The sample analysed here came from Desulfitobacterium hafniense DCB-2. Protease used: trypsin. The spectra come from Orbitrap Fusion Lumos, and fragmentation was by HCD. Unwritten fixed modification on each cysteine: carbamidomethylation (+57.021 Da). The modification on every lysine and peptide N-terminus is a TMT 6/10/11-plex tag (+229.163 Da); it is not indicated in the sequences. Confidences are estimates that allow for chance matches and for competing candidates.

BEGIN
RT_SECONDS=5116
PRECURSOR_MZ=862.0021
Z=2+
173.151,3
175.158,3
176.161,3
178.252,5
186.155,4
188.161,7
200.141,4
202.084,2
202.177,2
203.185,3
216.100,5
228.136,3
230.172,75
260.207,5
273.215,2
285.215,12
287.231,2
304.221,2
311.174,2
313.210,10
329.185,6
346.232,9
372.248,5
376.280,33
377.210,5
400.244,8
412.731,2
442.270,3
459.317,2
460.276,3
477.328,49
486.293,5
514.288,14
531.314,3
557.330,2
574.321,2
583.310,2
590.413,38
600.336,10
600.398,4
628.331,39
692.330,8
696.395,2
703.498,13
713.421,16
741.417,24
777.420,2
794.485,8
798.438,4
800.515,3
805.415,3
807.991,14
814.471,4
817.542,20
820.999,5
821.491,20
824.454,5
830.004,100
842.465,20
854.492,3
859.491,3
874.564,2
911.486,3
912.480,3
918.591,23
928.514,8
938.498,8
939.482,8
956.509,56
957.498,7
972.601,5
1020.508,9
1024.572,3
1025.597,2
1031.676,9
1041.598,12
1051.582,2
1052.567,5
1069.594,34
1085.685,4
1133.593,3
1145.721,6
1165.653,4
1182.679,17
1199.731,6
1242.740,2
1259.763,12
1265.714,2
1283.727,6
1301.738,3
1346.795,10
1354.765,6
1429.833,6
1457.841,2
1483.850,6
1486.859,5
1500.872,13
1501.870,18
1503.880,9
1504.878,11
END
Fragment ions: 376.280 y1+; 477.328 y2+; 590.413 y3+; 703.498 y4+; 817.542 y5+; 918.591 y6+; 1031.676 y7+; 1145.721 y8+; 1259.763 y9+; 1346.795 y10+; 377.210 b1+; 692.330 b4+; 805.415 b5+; 1020.508 b7+; 1133.593 b8+; 459.317 y2-H2O+; 800.515 y5-NH3+; 1242.740 y9-NH3+; 400.244 b2-CH4SO+; 514.288 b3-CH4SO+; 628.331 b4-CH4SO+; 741.417 b5-CH4SO+; 842.465 b6-CH4SO+; 956.509 b7-CH4SO+; 1069.594 b8-CH4SO+; 1182.679 b9-CH4SO+; 1283.727 b10-CH4SO+; 777.420 a5+; 830.004 precursor-CH4SO++; 311.174 internal-NLT-H2O; 329.185 internal-NLT; 442.270 internal-LTNI; 230.172 tag ion
Call: M[Oxidation]SNNLTNIITK, 0.99
Monoisotopic mass: 1721.9752 Da; Error: +8.4 ppm; Bonds covered: 10 of 10; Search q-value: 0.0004; Organism: Desulfitobacterium hafniense; Observed mass: 1721.990 Da; Order taken from the database: none